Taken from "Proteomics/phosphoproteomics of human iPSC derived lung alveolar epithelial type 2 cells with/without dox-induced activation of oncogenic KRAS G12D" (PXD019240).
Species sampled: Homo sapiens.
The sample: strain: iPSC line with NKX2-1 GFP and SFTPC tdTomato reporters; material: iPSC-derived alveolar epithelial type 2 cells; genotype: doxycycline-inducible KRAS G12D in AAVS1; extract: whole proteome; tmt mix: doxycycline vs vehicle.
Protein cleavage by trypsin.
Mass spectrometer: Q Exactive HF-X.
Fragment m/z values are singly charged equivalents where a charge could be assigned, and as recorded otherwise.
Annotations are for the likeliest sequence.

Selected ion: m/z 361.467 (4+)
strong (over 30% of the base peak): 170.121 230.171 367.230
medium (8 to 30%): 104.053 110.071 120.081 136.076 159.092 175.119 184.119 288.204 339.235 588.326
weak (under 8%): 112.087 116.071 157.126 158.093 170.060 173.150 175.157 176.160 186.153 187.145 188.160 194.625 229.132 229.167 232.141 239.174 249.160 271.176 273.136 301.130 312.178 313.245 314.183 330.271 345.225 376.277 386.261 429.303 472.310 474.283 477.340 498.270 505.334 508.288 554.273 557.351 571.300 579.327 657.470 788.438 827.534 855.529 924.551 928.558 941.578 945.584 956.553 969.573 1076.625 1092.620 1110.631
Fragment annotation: Imm-M at 104.053; Imm-H at 110.071; Imm-R-17 at 112.087; y1-17 at 158.093; Imm-W at 159.092; y1 at 175.119; b1^2+ at 184.119; y3-17^2+ at 229.132; cleaved tag at 230.171; y2-17 at 271.176; internal NW-28 at 273.136; y2 at 288.204; internal NW at 301.130; a1 at 339.235; b1 at 367.230; internal K(+229.16)N at 472.310; y3 at 474.283; b2 at 498.270; y4-17 at 571.300; y4 at 588.326; a3 at 827.534; b3 at 855.529; y5-17 at 928.558; a4 at 941.578; y5 at 945.584; b4 at 969.573; y6 at 1076.625
Match: (+229.16)-HMK(+229.16)NWIR
Confidence: 99%
Alternatives: none
Mods: a TMT 6/10/11-plex tag on the N-terminus and a TMT 6/10/11-plex tag on K3; Formula: C60[13C]8H109N17[15N]2O13S; Calculated mass: 1441.8382 Da; Intensity explained: 67%; Protein match: Lysosomal Pro-X carboxypeptidase (PRCP, P42785); Location: 480-486; Neutral mass: 1441.839 Da; Residues the ladder does not order: none